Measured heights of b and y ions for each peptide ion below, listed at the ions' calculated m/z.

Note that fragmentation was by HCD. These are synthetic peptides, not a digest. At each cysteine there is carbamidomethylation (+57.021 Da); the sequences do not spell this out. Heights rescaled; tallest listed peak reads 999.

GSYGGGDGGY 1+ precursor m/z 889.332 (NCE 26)
182.081:60 [y1]
239.103:70 [y2]
296.124:160 [y3]
308.124:50 [b3]
365.146:130 [b4]
411.151:120 [y4]
422.167:150 [b5]
468.173:320 [y5]
479.188:160 [b6]
525.194:509 [y6]
582.215:999 [y7]
594.215:420 [b7]
651.237:170 [b8]
708.258:270 [b9]
745.279:659 [y8]
832.311:40 [y9]

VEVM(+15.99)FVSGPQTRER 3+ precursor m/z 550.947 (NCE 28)
175.119:30 [y1]
229.118:529 [b2]
328.187:90 [b3]
393.714:10 [y6++]
422.225:90 [y7++]
465.741:340 [y8++]
515.275:320 [y9++]
588.810:919 [y10++]
622.291:30 [b5]
662.327:729 [y11++]
711.862:999 [y12++]
776.383:340 [y13++]

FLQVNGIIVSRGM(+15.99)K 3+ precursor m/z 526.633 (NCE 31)
147.113:130 [y1]
261.160:380 [b2]
294.148:10 [y2]
347.189:60 [y6++]
351.170:40 [y3]
389.218:170 [b3]
403.731:140 [y7++]
460.273:40 [y8++]
488.287:20 [b4]
488.784:150 [y9++]
507.271:30 [y4]
545.805:370 [y10++]
594.303:190 [y5]
595.340:609 [y11++]
602.330:10 [b5]
614.364:10 [b11++]
659.369:999 [y12++]
693.371:280 [y6]
715.911:200 [y13++]
772.435:10 [b7]
806.455:380 [y7]
919.539:30 [y8]
976.561:70 [y9]
1090.604:120 [y10]
1189.672:20 [y11]

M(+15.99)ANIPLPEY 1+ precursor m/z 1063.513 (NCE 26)
219.080:110 [b2]
333.123:150 [b3]
408.177:749 [y3]
446.207:579 [b4]
521.261:20 [y4]
543.260:120 [b5]
618.313:999 [y5]
656.344:340 [b6]
731.397:70 [y6]
753.396:10 [b7]
845.440:20 [y7]
882.439:50 [b8]

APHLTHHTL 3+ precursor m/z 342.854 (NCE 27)
132.102:192 [y1]
169.097:218 [b2]
233.150:372 [y2]
254.137:38 [y4++]
304.661:51 [y5++]
306.156:115 [b3]
361.203:90 [y6++]
370.208:320 [y3]
397.706:103 [b7++]
429.733:999 [y7++]
448.230:141 [b8++]
478.259:807 [y8++]
507.267:192 [y4]
608.315:295 [y5]
657.347:115 [b6]
721.399:449 [y6]
858.458:90 [y7]

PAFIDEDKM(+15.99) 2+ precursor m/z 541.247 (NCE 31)
166.053:310 [y1]
169.097:999 [b2]
294.148:220 [y2]
316.166:609 [b3]
409.175:160 [y3]
429.250:90 [b4]
457.202:30 [y7++]
538.218:130 [y4]
544.277:100 [b5]
653.245:440 [y5]
673.319:30 [b6]
766.329:320 [y6]
788.346:80 [b7]
913.397:509 [y7]
916.441:60 [b8]
984.434:270 [y8]

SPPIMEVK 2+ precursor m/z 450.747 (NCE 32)
147.113:120 [y1]
185.092:350 [b2]
246.181:200 [y2]
282.145:30 [b3]
358.704:140 [y6++]
375.224:80 [y3]
395.229:10 [b4]
407.231:290 [y7++]
506.264:250 [y4]
619.348:120 [y5]
716.401:999 [y6]
813.454:20 [y7]